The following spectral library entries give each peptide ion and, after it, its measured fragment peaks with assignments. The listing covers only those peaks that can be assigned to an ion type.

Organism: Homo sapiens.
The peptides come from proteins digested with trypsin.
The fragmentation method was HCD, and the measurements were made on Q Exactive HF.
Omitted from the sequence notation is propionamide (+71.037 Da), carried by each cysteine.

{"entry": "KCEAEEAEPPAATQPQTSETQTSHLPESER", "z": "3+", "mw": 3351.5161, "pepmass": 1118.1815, "mz": [266.150, 303.148, 337.188, 391.194, 432.191, 566.292, 614.267, 617.289, 632.270, 642.812, 730.375, 761.314, 832.348, 867.430, 913.931, 933.398, 943.376, 954.460, 961.393, 969.448, 1028.471, 1055.510, 1058.445, 1063.992, 1112.176, 1112.509, 1148.052, 1183.574, 1187.578, 1188.067, 1196.582, 1226.546, 1252.088, 1261.102, 1284.619, 1296.619, 1297.590, 1312.084, 1361.137, 1368.632, 1398.627, 1413.662, 1500.697, 1508.665, 1526.680, 1601.736, 1729.799, 1826.866], "abundance": [5, 5, 5, 5, 4, 10, 4, 62, 7, 4, 17, 10, 15, 9, 36, 5, 9, 10, 100, 6, 7, 12, 7, 5, 6, 15, 6, 7, 8, 16, 96, 7, 5, 4, 12, 6, 16, 4, 5, 6, 8, 6, 11, 6, 29, 10, 4, 43], "annotation": ["int(PPA)", "b2+", "int(PPAA)", "y3+", "b3+", "int(PPAATQ)", "b5-H2O+", "y5+", "b5+", "y11++", "y6+", "b6+", "b7+", "y7+", "y16++", "a8+", "b8-H2O+", "y8+", "b8+", "y17-NH3++", "y18++", "y9+", "b9+", "y19++", "p-H2O+++", "p-NH3+++", "y21++", "y10+", "y22-H2O++", "y22-NH3++", "y22++", "b11+", "y23-H2O++", "y23++", "y11+", "y24++", "b12+", "b24++", "y25++", "b25++", "b13+", "y12+", "y13+", "b14-H2O+", "b14+", "y14+", "y15+", "y16+"]}
ID confidence: 0.99

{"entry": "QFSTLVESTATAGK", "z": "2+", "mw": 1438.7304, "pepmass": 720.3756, "mz": [101.071, 102.056, 120.081, 129.102, 130.087, 147.113, 204.134, 248.140, 275.171, 276.135, 635.337, 711.371, 764.382, 863.449, 976.528, 1164.617], "abundance": [63, 23, 55, 100, 22, 52, 15, 21, 15, 17, 28, 52, 43, 54, 19, 31], "annotation": ["a1+", "imm. E", "imm. F", "y1-H2O+", "y1-NH3+", "y1+", "y2+", "a2+", "y3+", "b2+", "y7+", "p-H2O++", "y8+", "y9+", "y10+", "y12+"]}
ID confidence: 0.99

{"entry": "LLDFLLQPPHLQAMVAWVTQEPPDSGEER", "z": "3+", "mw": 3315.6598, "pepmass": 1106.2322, "mz": [227.176, 304.163, 342.203, 359.159, 376.187, 443.699, 461.279, 489.271, 573.315, 574.359, 577.257, 602.356, 692.280, 715.452, 789.336, 843.507, 869.379, 886.390, 997.420, 1015.432, 1126.462, 1143.494, 1226.547, 1228.600, 1237.596, 1244.537, 1343.611, 1529.695, 1600.737, 1617.904, 1716.945, 1787.995, 1974.070], "abundance": [4, 4, 7, 3, 8, 11, 4, 14, 3, 4, 16, 11, 4, 5, 9, 8, 4, 100, 5, 21, 5, 10, 3, 3, 13, 35, 12, 9, 7, 3, 4, 10, 3], "annotation": ["b2+", "y2+", "b3+", "int(TQE)", "int(LDF)", "y8++", "a4+", "b4+", "int(PPHLQ)", "a5+", "y5+", "b5+", "y6+", "b6+", "y7+", "b7+", "y8-NH3+", "y8+", "y9-H2O+", "y9+", "y10-NH3+", "y10+", "y11-H2O+", "y22-H2O++", "y22++", "y11+", "y12+", "y13+", "y14+", "b14+", "b15+", "b16+", "b17+"]}
ID confidence: 0.99